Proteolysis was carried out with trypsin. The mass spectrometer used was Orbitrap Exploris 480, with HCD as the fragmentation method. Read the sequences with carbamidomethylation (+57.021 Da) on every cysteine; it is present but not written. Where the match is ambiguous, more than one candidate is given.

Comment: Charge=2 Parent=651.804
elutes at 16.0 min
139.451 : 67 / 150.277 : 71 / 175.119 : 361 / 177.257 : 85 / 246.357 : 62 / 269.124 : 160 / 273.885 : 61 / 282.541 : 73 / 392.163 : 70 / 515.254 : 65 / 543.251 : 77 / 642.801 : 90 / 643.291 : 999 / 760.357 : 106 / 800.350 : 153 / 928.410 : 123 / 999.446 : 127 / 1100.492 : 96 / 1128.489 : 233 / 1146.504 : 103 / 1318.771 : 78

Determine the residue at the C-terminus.
Arginine, i.e. R.

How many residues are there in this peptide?
The peptide is 10 residues long.

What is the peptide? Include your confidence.
REQEQEQAER (99%)

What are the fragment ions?
175.119 [y1] | 269.124 [b2-NH3] | 392.163 [b6-NH3^2] | 515.254 [a4] | 543.251 [b4] | 642.801 [p-H2O^2] | 643.291 [p-NH3^2] | 760.357 [y6] | 800.350 [b6] | 928.410 [b7] | 999.446 [b8] | 1100.492 [a9] | 1128.489 [b9] | 1146.504 [y9]

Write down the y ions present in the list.
y1, y6 and y9.

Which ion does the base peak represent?
The ion observed at m/z 643.291 is p-NH3^2. It represents the whole peptide after loss of ammonia.

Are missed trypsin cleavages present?
Missed sites: 1, after R1.

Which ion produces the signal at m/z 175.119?
The ion y1 accounts for m/z 175.119: the last residue (R), charge 1+.